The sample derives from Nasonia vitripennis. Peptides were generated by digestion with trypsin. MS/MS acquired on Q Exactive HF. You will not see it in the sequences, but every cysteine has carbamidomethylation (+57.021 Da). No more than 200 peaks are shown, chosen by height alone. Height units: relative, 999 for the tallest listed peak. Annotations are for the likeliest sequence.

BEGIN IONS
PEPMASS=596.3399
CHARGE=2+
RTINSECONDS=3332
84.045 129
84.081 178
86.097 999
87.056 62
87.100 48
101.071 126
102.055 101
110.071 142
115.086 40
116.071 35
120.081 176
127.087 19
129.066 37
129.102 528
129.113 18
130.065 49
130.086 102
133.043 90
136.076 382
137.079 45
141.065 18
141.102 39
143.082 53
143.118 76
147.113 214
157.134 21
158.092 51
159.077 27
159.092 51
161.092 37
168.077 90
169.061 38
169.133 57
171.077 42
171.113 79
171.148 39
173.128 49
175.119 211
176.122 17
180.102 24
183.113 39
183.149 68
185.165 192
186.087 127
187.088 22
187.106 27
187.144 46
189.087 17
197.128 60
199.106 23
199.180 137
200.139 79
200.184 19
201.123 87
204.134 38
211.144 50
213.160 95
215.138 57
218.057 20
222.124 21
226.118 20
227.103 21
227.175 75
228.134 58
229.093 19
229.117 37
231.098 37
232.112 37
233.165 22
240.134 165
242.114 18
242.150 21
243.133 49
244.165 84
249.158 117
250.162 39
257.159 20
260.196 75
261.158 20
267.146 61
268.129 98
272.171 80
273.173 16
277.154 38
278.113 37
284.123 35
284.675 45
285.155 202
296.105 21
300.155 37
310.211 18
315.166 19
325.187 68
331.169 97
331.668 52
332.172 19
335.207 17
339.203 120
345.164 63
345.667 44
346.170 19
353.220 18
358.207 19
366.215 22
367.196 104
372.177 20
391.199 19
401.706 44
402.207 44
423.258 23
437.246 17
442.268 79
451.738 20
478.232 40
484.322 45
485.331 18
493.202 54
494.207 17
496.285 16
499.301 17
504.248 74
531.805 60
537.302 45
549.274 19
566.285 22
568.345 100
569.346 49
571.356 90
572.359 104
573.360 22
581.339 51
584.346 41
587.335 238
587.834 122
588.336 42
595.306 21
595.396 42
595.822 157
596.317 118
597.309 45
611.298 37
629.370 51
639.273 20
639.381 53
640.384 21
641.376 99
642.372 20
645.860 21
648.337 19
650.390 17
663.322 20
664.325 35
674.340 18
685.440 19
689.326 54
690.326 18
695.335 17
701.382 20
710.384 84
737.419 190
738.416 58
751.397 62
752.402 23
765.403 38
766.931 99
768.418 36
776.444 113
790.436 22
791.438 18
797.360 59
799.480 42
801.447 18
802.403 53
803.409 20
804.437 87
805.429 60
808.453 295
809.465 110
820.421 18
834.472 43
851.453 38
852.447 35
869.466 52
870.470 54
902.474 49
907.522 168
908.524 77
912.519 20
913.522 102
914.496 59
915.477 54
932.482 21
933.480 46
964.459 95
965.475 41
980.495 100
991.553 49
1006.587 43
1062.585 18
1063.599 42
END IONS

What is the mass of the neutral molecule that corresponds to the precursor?
1190.665 Da, where the mass equals 2 times (m/z − 1.00728).

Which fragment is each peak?
147.113 y1, 260.196 y2, 423.258 y3, 537.302 y4, 650.390 y5, 737.419 y6, 808.453 y7, 907.522 y8, 1006.587 y9, 186.087 b2, 285.155 b3, 932.482 b9, 129.102 y1-H2O, 130.086 y1-NH3, 790.436 y7-H2O, 168.077 b2-H2O, 169.061 b2-NH3, 267.146 b3-H2O, 268.129 b3-NH3, 366.215 b4-H2O, 367.196 b4-NH3, 437.246 b5-H2O, 101.071 a1, 158.092 a2, 257.159 a3, 587.335 precursor-H2O++, 315.166 int SLN, 84.045 imm. Q-NH3, 84.081 imm. K-NH3, 86.097 imm. L/I, 87.056 imm. N, 136.076 imm. Y, 87.100 imm. L/I 13C, 137.079 imm. Y 13C, 187.088 b2 13C, 587.834 precursor-H2O++ 13C, 588.336 precursor-H2O++ 13C2, 738.416 y6 13C, 791.438 y7-H2O 13C, 908.524 y8 13C

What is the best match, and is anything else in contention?
1) QGVVASLNYIK (99%)
Apparently also in the isolation window: LYNNISPLVR (2+, m/z 594.84): 175.119 y1, 277.154 b2, 391.199 b3, 484.322 y4, 571.356 y5, 802.403 b7, 912.519 y8